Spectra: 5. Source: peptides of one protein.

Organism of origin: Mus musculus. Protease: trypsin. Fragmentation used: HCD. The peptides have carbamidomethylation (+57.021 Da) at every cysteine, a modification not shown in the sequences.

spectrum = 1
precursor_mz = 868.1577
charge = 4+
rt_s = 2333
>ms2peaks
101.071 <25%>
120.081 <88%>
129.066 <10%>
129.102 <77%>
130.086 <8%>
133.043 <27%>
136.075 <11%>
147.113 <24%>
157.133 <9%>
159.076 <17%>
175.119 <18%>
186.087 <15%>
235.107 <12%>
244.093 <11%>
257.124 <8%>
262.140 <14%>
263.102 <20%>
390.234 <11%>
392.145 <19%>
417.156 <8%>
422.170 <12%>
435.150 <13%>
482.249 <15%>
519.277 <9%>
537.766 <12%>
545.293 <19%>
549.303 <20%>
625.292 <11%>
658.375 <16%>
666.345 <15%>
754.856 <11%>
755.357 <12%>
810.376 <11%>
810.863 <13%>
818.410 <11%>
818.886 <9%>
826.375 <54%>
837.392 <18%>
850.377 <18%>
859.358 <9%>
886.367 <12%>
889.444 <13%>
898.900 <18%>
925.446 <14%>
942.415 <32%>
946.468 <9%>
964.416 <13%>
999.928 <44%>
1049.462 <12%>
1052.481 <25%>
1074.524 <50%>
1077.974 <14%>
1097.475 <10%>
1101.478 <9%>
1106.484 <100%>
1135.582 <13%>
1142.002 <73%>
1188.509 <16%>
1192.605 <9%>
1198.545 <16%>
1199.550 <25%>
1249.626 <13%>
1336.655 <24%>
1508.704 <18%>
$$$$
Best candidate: VKSTELCAGQLAGGVDSCQGDSGGPLVCFEKDK
Probability: 99%
Marked peaks: 101.071 imm. Q; 120.081 imm. F; 129.066 internal AG; 129.102 y1-H2O; 130.086 y1-NH3; 133.043 imm. C(cam); 147.113 y1; 186.087 internal GQ; 257.124 internal AGQ; 262.140 y2; 390.234 y3; 417.156 internal CAGQ; 519.277 y4; 537.766 b10^2; 545.293 b5; 658.375 b6; 666.345 y5; 754.856 y14^2; 755.357 y14^2+i; 810.376 y15-NH3^2; 818.410 b7; 818.886 y15^2; 826.375 y6; 889.444 b8; 898.900 y16^2; 925.446 y7; 942.415 y17^2; 946.468 b9; 999.928 y18^2; 1049.462 y19^2; 1052.481 y30^3; 1074.524 b10; 1077.974 y20^2; 1097.475 y21-H2O^2; 1106.484 y21^2; 1135.582 y9; 1142.002 y22^2; 1192.605 y10; 1198.545 y23^2; 1249.626 y11; 1336.655 y12; 1508.704 y14

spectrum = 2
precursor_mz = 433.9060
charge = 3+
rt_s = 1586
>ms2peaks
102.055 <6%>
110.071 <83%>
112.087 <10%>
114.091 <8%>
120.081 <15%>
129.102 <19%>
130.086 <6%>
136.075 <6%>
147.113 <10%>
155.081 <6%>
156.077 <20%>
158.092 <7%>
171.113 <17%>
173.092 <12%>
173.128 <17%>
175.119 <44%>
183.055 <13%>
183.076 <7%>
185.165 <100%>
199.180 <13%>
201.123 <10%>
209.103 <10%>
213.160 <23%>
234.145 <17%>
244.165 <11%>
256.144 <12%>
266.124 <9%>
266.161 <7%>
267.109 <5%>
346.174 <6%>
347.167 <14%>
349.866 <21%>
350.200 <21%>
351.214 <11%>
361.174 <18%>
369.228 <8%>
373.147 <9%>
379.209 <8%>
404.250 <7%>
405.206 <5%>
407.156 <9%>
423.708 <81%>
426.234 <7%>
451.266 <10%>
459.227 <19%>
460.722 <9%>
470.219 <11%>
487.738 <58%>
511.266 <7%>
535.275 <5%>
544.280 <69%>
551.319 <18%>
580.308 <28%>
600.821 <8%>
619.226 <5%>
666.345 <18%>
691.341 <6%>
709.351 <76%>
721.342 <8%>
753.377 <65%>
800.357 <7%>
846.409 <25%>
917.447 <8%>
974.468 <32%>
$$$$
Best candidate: VILGAHEEYIR
Probability: 99%
Marked peaks: 102.055 imm. E; 110.071 imm. H; 112.087 imm. R-NH3; 136.075 imm. Y; 158.092 y1-NH3; 171.113 internal LG; 175.119 y1; 185.165 a2; 209.103 internal AH; 213.160 b2; 266.124 internal GAH; 267.109 internal HE; 346.174 y5-H2O^2; 379.209 internal LGAH; 423.708 y6^2; 451.266 y3; 459.227 y7^2; 487.738 y8^2; 535.275 y9-H2O^2; 544.280 y9^2; 580.308 y4; 600.821 y10^2; 691.341 y5-H2O; 709.351 y5; 846.409 y6; 917.447 y7; 974.468 y8

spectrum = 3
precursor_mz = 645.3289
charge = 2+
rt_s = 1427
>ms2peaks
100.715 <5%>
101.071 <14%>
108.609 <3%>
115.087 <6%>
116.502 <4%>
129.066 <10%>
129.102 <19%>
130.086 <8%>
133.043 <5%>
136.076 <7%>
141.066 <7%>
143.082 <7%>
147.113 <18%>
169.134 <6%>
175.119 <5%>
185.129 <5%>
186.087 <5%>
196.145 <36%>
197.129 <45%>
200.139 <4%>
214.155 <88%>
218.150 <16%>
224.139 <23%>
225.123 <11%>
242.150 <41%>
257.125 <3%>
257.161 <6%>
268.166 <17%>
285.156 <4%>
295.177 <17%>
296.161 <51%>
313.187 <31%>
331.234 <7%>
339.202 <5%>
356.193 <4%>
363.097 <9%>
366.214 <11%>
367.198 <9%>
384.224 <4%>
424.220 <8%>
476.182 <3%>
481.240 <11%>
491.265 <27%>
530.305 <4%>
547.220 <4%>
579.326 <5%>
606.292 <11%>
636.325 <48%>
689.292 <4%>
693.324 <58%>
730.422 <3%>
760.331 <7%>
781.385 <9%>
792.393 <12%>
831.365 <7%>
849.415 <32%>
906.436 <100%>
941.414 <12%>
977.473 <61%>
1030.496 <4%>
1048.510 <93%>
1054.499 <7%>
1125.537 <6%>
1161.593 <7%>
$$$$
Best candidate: QLAAGGVSDCLAK
Probability: 99%
Marked peaks: 101.071 a1; 115.087 internal AA-CO; 129.066 internal AG; 129.102 y1-H2O; 130.086 y1-NH3; 133.043 imm. C(cam); 143.082 internal AA; 147.113 y1; 185.129 internal LA; 186.087 internal AGG; 200.139 y2-H2O; 214.155 a2; 218.150 y2; 224.139 b2-H2O; 225.123 b2-NH3; 242.150 b2; 257.125 internal AAGG; 285.156 internal AGGV; 295.177 b3-H2O; 296.161 b3-NH3; 313.187 b3; 331.234 y3; 363.097 internal SDC; 366.214 b4-H2O; 367.198 b4-NH3; 384.224 b4; 424.220 b5-NH3; 476.182 internal SDCL; 481.240 b6-NH3; 491.265 y4; 579.326 b7-H2O; 606.292 y5; 636.325 parent-H2O^2; 693.324 y6; 781.385 b9-H2O; 792.393 y7; 849.415 y8; 906.436 y9; 941.414 b10-H2O; 977.473 y10; 1030.496 y11-H2O; 1048.510 y11; 1054.499 b11-H2O; 1125.537 b12-H2O; 1161.593 y12

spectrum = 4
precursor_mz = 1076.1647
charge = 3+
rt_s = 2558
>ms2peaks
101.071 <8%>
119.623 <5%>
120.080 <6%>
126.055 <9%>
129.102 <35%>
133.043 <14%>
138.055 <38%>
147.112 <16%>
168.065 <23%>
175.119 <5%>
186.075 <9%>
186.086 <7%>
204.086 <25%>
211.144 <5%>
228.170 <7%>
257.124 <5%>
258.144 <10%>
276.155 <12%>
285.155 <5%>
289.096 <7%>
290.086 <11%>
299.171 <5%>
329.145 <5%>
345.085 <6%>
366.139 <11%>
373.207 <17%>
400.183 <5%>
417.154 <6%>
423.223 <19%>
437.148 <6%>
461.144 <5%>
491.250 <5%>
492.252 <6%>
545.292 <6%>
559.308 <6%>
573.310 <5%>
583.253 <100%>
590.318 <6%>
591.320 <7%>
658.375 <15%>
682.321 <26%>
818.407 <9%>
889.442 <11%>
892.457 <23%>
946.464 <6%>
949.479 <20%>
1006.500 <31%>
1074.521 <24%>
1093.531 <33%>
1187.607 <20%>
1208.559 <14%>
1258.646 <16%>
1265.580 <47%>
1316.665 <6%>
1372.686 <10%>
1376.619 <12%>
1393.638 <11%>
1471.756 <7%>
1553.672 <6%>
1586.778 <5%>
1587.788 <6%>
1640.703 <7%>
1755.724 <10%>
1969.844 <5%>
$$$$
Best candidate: VKSTELCAGQLAGGVDSCQGDSGGPLVCFEK
Probability: 99%
Marked peaks: 101.071 imm. Q; 120.080 imm. F; 129.102 y1-H2O; 133.043 imm. C(cam); 147.112 y1; 186.086 internal GQ; 211.144 b2-NH3; 228.170 b2; 257.124 internal AGQ; 258.144 y2-H2O; 276.155 y2; 285.155 internal AGGV; 289.096 internal CQ; 299.171 internal GQL; 329.145 internal GGVD; 417.154 internal CAGQ; 423.223 y3; 437.148 internal CFE; 461.144 internal CQGD; 545.292 b5; 583.253 y4; 658.375 b6; 682.321 y5; 818.407 b7; 889.442 b8; 892.457 y7; 946.464 b9; 949.479 y8; 1006.500 y9; 1074.521 b10; 1093.531 y10; 1187.607 b11; 1208.559 y11; 1258.646 b12; 1265.580 y12; 1372.686 b14; 1376.619 y13-NH3; 1393.638 y13; 1471.756 b15; 1553.672 y14; 1586.778 b16; 1587.788 b16+i; 1640.703 y15; 1755.724 y16

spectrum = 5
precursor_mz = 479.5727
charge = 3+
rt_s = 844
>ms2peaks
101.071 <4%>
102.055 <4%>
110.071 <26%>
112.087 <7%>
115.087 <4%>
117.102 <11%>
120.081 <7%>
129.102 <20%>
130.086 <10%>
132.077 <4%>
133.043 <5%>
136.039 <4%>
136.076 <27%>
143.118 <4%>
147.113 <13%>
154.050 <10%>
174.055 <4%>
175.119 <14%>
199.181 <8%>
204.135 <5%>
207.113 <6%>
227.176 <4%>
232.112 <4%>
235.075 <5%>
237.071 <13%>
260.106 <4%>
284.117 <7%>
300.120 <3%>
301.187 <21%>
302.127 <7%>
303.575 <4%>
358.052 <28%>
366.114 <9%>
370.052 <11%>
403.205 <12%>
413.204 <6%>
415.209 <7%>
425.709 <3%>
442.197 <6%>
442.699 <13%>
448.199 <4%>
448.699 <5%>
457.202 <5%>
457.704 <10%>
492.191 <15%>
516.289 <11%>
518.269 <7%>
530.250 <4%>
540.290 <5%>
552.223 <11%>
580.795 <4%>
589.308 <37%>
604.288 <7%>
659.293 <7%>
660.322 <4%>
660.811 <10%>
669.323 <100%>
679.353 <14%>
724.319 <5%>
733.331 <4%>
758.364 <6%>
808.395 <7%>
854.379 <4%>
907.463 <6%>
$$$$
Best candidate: VCNRVEYLNNR
Probability: 99%
Marked peaks: 102.055 imm. E; 112.087 imm. R-NH3; 133.043 imm. C(cam); 136.076 imm. Y; 175.119 y1; 232.112 a2; 260.106 b2; 403.205 y3; 516.289 y4; 530.250 b4; 580.795 y9-NH3^2; 589.308 y9^2; 660.322 y10-H2O^2; 660.811 y10-NH3^2; 669.323 y10^2; 679.353 y5; 758.364 b6; 808.395 y6; 907.463 y7

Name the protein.
Plasminogen (Plg, P20918).

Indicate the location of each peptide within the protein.
QLAAGGVSDCLAK (40-52), VILGAHEEYIR (637-647), VCNRVEYLNNR (730-740), VKSTELCAGQLAGGVDSCQGDSGGPLVCFEK (741-771), VKSTELCAGQLAGGVDSCQGDSGGPLVCFEKDK (741-773).

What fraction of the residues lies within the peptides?
The peptides cover 68 of the 812 residues, i.e. 8%.